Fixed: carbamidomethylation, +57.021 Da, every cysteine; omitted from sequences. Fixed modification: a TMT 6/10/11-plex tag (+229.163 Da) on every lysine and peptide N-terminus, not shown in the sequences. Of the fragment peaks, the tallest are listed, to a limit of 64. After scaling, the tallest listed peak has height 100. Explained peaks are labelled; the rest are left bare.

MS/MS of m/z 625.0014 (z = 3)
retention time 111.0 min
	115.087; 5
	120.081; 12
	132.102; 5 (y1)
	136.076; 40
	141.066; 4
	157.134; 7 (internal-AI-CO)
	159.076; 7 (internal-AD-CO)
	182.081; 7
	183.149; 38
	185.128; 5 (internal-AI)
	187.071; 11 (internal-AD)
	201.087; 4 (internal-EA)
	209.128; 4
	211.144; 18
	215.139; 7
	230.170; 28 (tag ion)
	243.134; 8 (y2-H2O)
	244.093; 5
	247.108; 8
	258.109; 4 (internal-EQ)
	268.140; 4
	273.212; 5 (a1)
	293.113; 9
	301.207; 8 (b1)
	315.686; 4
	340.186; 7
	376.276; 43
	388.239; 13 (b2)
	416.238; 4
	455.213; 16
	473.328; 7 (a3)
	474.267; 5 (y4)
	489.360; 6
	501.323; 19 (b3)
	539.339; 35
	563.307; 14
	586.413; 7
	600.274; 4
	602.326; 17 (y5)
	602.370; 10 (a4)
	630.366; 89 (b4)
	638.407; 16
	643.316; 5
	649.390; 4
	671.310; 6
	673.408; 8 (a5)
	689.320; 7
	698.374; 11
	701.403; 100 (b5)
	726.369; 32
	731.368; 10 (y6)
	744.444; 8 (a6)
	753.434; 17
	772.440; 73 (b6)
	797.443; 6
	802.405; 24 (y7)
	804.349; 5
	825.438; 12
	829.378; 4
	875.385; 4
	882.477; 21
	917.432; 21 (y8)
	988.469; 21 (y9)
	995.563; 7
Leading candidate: ASLEAAIADAEQRGEL, confident, 99%
Formula: C76[13C]4H134N21[15N]O29
Calculated monoisotopic mass: 1871.9792 Da
Bonds covered: 13 of 15
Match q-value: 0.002
Source protein: Keratin, type II cytoskeletal 8 (KRT8, P05787)
Position in protein: 329-344
Stretches of unproven order: R13-E15

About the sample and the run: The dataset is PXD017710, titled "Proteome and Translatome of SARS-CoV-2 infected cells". The sample originates from Homo sapiens. The sample: run type: fraction series; material: cells; fraction: 2. Proteolysis: trypsin. Spectra from Q Exactive HF, fragmentation method HCD.